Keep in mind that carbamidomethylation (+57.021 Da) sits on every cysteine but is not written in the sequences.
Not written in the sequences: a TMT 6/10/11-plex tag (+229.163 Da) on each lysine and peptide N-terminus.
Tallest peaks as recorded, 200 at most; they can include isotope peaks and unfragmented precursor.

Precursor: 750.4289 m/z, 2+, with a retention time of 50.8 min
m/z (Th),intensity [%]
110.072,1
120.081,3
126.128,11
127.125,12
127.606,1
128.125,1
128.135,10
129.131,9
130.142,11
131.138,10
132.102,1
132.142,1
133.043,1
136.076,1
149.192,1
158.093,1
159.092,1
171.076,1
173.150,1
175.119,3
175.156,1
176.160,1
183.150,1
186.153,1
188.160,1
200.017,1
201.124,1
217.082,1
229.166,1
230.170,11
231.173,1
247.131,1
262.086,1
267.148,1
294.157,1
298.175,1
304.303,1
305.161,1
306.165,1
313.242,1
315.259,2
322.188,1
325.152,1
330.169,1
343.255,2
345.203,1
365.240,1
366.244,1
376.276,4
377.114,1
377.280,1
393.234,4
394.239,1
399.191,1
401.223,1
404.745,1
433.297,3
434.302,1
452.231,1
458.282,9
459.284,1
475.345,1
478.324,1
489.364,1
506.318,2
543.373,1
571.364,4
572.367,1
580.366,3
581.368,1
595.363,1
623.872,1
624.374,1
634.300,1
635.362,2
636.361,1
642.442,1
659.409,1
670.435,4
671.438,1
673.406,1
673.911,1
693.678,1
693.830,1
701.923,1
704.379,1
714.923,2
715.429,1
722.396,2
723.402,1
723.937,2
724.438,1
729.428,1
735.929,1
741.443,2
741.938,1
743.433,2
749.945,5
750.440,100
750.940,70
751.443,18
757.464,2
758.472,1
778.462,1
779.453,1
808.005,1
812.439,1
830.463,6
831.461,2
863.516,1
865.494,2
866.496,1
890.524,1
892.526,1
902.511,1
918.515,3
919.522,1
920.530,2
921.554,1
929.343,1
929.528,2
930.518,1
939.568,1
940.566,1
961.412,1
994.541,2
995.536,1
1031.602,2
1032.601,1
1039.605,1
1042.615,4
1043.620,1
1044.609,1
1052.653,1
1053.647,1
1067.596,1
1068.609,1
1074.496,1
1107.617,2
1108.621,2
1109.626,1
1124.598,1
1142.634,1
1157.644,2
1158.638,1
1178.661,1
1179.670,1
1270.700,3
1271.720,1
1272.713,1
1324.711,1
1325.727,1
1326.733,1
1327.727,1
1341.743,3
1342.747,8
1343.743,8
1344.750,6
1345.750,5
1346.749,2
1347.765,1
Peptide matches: {"YIESPVLFFR": 0.99}
Elemental formula: C71[13C]4H111N14[15N]O17 | Theoretical neutral mass: 1498.8387 Da | Explained intensity: 26% | Bond coverage: 8 of 9 | Source protein: Tubulin tyrosine ligase like 12 (Ttll12, D4A1Q9) | Organism: Rattus norvegicus
Peak annotations:
| m/z | ion |
|---|---|
| 120.081 | immonium F |
| 126.128 | tag reporter |
| 127.125 | tag reporter |
| 128.125 | tag reporter |
| 128.135 | tag reporter |
| 129.131 | tag reporter |
| 130.142 | tag reporter |
| 131.138 | tag reporter |
| 132.142 | tag reporter isotope |
| 136.076 | immonium Y |
| 158.093 | y1-NH3 |
| 175.119 | y1 |
| 230.170 | whole tag |
| 231.173 | whole tag isotope |
| 305.161 | y2-NH3 |
| 306.165 | y2-NH3 isotope |
| 322.188 | y2 |
| 365.240 | a1 |
| 366.244 | a1 isotope |
| 393.234 | b1 |
| 394.239 | b1 isotope |
| 452.231 | y3-NH3 |
| 478.324 | a2 |
| 506.318 | b2 |
| 635.362 | b3 |
| 636.361 | b3 isotope |
| 704.379 | b4-H2O |
| 722.396 | b4 |
| 723.402 | b4 isotope |
| 778.462 | y6 |
| 865.494 | y7 |
| 866.496 | y7 isotope |
| 890.524 | a6 |
| 918.515 | b6 |
| 919.522 | b6 isotope |
| 994.541 | y8 |
| 1031.602 | b7 |
| 1032.601 | b7 isotope |
| 1107.617 | y9 |
| 1108.621 | y9 isotope |
| 1109.626 | y9 2nd isotope |
| 1178.661 | b8 |
| 1179.670 | b8 isotope |

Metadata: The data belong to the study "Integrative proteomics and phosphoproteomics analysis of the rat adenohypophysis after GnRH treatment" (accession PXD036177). Origin (species): Rattus norvegicus. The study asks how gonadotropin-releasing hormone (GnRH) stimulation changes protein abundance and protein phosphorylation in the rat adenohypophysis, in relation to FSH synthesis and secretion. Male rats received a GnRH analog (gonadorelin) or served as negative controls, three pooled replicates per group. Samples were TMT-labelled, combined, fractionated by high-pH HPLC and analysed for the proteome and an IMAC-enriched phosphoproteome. Conditions of this sample: material: adenohypophysis; multiplexed conditions: negative control and GnRH (gonadorelin) treated. Protease used: trypsin. The mass spectrometer used was Q Exactive HF, with HCD as the fragmentation method.